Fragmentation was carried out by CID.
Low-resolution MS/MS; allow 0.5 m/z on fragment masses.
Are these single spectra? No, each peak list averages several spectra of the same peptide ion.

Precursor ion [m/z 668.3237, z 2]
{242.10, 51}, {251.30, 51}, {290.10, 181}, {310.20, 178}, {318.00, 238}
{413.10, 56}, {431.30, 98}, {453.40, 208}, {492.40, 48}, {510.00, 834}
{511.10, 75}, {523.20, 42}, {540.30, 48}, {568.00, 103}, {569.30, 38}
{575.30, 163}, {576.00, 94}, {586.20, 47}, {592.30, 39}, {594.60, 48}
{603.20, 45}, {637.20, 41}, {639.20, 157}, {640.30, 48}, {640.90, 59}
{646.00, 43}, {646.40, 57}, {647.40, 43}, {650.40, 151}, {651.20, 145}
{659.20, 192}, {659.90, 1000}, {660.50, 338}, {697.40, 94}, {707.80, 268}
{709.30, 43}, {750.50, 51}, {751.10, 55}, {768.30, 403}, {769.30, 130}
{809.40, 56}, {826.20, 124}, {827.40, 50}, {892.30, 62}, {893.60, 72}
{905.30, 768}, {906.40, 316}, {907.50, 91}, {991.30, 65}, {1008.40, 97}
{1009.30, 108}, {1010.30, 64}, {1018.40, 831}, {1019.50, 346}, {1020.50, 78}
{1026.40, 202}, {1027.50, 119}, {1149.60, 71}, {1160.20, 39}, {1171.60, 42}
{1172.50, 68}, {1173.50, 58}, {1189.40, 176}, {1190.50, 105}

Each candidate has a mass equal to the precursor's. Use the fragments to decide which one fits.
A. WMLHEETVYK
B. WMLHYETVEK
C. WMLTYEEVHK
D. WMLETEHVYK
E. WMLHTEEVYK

Candidate A. Matched b and y fragment ions: 16 for A, 11 for B, 10 for C, 11 for D and 13 for E.

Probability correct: 0.99
Annotated peaks: 510.00 is y(4) or y(8)²⁺ | 1018.40 is y(8) | 905.30 is y(7) | 768.30 is y(6) | 1019.50 is y(8)+i | 906.40 is y(7)+i | 318.00 is b(2) | 453.40 is y(7)²⁺ | 1026.40 is b(8) | 659.20 is p-H2O²⁺ | 290.10 is a(2) | 310.20 is y(2) | 1189.40 is b(9) | 575.30 is y(9)²⁺ | 639.20 is y(5) | 769.30 is y(6)+i | 826.20 is b(6) | 1027.50 is b(8)+i | 1190.50 is b(9)+i | 1008.40 is b(8)-H2O | 413.10 is b(3)-H2O | 540.30 is a(4) | 640.30 is y(5)+i